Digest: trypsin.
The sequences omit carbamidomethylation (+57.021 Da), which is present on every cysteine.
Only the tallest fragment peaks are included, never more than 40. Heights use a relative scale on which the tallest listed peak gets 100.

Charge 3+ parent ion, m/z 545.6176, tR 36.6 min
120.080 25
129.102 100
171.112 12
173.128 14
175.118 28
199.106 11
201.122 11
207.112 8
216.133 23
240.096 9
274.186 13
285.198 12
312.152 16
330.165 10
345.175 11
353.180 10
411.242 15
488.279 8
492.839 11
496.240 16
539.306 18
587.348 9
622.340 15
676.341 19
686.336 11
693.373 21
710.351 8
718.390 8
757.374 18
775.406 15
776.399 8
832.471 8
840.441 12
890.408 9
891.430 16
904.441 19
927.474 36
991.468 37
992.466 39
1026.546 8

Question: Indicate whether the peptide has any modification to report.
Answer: Yes (oxidation on M10).

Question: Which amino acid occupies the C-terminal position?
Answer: The residue is arginine (R).

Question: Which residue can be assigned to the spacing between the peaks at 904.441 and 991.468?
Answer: gap=87.027; residue=serine (S); residue mass=87.032

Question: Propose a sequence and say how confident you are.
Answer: SKESLVSFAM(+15.99)QHVR (prob. 99%)

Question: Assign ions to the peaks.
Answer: 175.12: y1 | 274.19: y2 | 411.24: y3 | 539.31: y4 | 686.34: y5 | 757.37: y6 | 904.44: y7 | 991.47: y8 | 496.24: y8^2 | 710.35: y12^2 | 216.13: b2 | 345.18: b3 | 622.34: y5-CH4SO | 693.37: y6-CH4SO | 840.44: y7-CH4SO | 927.47: y8-CH4SO | 1026.55: y9-CH4SO | 199.11: b2-NH3 | 312.15: int(ESL-H2O) | 330.17: int(ESL) | 120.08: imm(F) | 992.47: y8 isotope

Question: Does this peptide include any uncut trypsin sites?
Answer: n = 1; after K2.

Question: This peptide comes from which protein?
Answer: DnaJ homolog subfamily C member 10 (DNAJC10, Q8IXB1), residues 221 to 234.